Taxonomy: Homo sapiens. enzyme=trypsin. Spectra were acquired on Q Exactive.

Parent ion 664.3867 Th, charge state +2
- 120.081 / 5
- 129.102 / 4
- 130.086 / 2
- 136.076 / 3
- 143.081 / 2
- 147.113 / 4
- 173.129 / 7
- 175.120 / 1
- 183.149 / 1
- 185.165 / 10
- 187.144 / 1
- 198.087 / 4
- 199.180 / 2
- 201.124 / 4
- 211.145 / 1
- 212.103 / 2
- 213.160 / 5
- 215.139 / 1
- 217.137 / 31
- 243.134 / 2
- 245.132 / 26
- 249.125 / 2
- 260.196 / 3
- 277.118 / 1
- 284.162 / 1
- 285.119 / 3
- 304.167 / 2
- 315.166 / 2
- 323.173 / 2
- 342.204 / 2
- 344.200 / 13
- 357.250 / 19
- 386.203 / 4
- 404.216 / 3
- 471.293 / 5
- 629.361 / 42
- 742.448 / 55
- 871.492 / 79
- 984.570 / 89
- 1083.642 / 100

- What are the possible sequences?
  MIVIELGTNPLK
Assignment confidence: 99%

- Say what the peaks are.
  y1 at 147.113 | y2 at 260.196 | y3 at 357.250 | y4 at 471.293 | y6 at 629.361 | y7 at 742.448 | y8 at 871.492 | y9 at 984.570 | y10 at 1083.642 | b2 at 245.132 | b3 at 344.200 | y1-H2O at 129.102 | y1-NH3 at 130.086 | a2 at 217.137 | PL-CO internal at 183.149 | IV-CO internal at 185.165 | PL internal at 211.145 | NP internal at 212.103 | IV internal at 213.160 | IE-CO internal at 215.139 | IE internal at 243.134 | VIE internal at 342.204 | LGTN internal at 386.203